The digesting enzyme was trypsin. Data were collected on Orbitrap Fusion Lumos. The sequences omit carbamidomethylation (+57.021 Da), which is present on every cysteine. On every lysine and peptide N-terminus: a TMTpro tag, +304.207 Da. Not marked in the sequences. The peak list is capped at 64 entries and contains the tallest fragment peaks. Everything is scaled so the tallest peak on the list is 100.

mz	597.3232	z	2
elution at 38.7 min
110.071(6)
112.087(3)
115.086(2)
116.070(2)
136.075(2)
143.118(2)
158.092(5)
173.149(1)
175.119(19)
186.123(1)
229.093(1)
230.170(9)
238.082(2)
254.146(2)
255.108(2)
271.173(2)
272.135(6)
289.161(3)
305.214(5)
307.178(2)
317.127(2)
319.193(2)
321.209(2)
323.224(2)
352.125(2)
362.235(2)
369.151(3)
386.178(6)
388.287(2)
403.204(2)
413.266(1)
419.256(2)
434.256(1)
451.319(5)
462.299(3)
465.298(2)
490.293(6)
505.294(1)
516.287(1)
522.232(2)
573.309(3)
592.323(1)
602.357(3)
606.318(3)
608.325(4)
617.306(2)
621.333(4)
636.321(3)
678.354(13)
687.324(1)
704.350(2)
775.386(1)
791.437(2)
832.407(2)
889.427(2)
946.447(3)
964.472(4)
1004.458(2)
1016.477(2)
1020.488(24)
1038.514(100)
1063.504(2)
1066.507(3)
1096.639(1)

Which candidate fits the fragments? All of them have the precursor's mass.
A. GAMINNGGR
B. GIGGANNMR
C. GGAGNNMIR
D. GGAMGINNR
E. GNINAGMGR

GGAMGINNR, candidate D. b and y ions matched in the spectrum: 6 for A, 3 for B, 7 for C, 14 for D and 3 for E.

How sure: near certain
Peak assignments: [(112.087, "imm(R-NH3)"), (158.092, "y1-NH3"), (175.119, "y1"), (272.135, "y2-NH3"), (289.161, "y2"), (305.214, "whole tag"), (317.127, "internal GAMG"), (362.235, "b1"), (386.178, "y3-NH3"), (403.204, "y3"), (419.256, "b2"), (462.299, "a3"), (490.293, "b3"), (516.287, "y4"), (573.309, "y5"), (621.333, "b4"), (678.354, "b5"), (687.324, "y6-NH3"), (704.350, "y6"), (775.386, "y7"), (791.437, "b6"), (832.407, "y8")]